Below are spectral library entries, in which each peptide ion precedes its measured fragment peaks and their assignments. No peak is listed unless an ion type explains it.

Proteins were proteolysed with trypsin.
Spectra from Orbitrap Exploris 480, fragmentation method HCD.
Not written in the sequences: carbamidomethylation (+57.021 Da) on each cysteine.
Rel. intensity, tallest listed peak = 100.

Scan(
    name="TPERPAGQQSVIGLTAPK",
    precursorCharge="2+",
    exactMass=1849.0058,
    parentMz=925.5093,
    moz=[129.102,147.113,226.154,244.165,315.202,416.250,484.251,526.758,567.288,576.293,586.356,632.835,661.346,699.440,717.887,759.407,761.937,794.922,795.426,803.931,804.432,916.505,917.002,1151.580,1264.662,1321.684,1366.770,1434.771,1535.818,1578.859,1606.857],
    relInt=[9.8,9.6,13.8,100.0,21.1,15.6,9.7,5.4,5.5,8.4,15.0,7.6,12.2,7.1,5.6,14.7,7.2,7.4,8.0,5.4,6.2,18.6,29.5,12.2,15.0,5.7,6.6,10.7,12.1,8.8,43.8],
    ann=["y1-H2O","y1","y2-H2O","y2","y3","y4","b4","b10²⁺","b11-H2O²⁺","b11²⁺","y6","b12²⁺","b13²⁺","y7","b14²⁺","b15-H2O²⁺","y15²⁺","b16-H2O²⁺","b16-H2O²⁺+i","b16²⁺","b16²⁺+i","prec-H2O²⁺","prec-NH3²⁺","b11","b12","b13","y14","b14","b15","a16","b16"]
)
Reliability: 0.99

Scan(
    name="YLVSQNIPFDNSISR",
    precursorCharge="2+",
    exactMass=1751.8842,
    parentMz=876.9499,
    moz=[136.076,175.119,216.098,249.160,262.151,277.154,330.140,376.223,429.208,443.224,576.309,688.330,691.340,705.356,801.417,818.441,838.406,868.444,918.433,935.457,1048.542,1162.576,1290.642,1377.681,1476.747,1477.745],
    relInt=[7.3,2.4,4.6,17.4,3.3,27.3,5.8,4.5,3.1,5.0,7.6,4.4,3.2,4.7,3.3,7.1,2.8,3.0,2.7,100.0,9.3,21.4,5.7,18.7,4.8,4.9],
    ann=["imm(Y)","y1","internal-SQ","a2","y2","b2","internal-SQN","b3","internal-VSQN","internal-SQNI","y5","b6-NH3","y6","b6","b7-NH3","b7","y7","prec-NH3²⁺","y8-NH3","y8","y9","y10","y11","y12","y13","y13+i"]
)
Reliability: 0.99

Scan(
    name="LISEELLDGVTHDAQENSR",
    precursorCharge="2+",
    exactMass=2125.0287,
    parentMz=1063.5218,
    moz=[175.119,199.180,227.175,262.151,346.124,376.193,459.209,505.236,554.281,572.291,633.295,667.368,685.376,704.332,721.338,777.878,798.468,819.359,842.398,906.919,913.485,950.436,1054.520,1057.465,1156.529,1213.556,1328.585,1422.714,1441.665,1554.744],
    relInt=[12.5,16.8,12.4,10.4,17.2,10.6,24.9,10.7,13.7,43.7,10.5,12.6,35.4,37.1,11.6,16.6,10.8,32.1,12.6,10.7,21.0,56.2,69.6,83.1,13.4,100.0,75.6,16.1,50.4,25.3],
    ann=["y1","a2","b2","y2","internal-SEE","y3","internal-ISEE","y4","b5-H2O","b5","y5","b6-H2O","b6","y6","y13²⁺","y14²⁺","b7","y7","y15²⁺","y16²⁺","b8","y17²⁺","prec-H2O²⁺","y9","y10","y11","y12","b13","y13","y14"]
)
Reliability: 0.99